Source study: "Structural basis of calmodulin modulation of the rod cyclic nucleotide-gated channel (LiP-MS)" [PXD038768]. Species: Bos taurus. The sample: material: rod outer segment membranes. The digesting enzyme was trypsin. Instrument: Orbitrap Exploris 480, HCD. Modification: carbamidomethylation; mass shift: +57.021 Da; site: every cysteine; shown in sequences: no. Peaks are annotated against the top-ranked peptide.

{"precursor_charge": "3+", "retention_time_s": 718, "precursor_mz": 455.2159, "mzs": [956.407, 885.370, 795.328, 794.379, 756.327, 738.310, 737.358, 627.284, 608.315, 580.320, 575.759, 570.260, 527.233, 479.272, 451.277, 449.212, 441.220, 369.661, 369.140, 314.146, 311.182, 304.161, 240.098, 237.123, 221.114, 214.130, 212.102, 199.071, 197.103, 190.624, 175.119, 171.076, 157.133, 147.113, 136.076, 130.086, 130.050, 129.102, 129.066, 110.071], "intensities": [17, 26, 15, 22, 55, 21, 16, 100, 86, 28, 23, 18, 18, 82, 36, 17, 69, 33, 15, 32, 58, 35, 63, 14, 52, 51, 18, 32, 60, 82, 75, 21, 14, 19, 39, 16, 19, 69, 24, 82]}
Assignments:
mz,ion
175.119,y1
304.161,y2
441.220,y3
221.114,y3++
570.260,y4
627.284,y5
314.146,y5++
756.327,y6
885.370,y7
956.407,y8
527.233,y9++
575.759,y10++
214.130,b2
311.182,b3
479.272,b5
608.315,b6
737.358,b7
794.379,b8
738.310,y6-H2O
369.661,y6-H2O++
197.103,b2-NH3
451.277,a5
580.320,a6
449.212,prec-H2O+++
110.071,H immonium
Proposed peptides: {"GRPPAEEGEHER": "99%"}
Chemical formula: C55H86N20O21
Calculated monoisotopic mass: 1362.6276 Da
Precursor mass error: -1.3 ppm
Cleavages seen: 10 of 11
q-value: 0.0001
Protein: Solute carrier family 35 member F6 (SLC35F6, A0AAA9S9S8)
Observed mass: 1362.626 Da
Residues the ladder does not order: G1-R2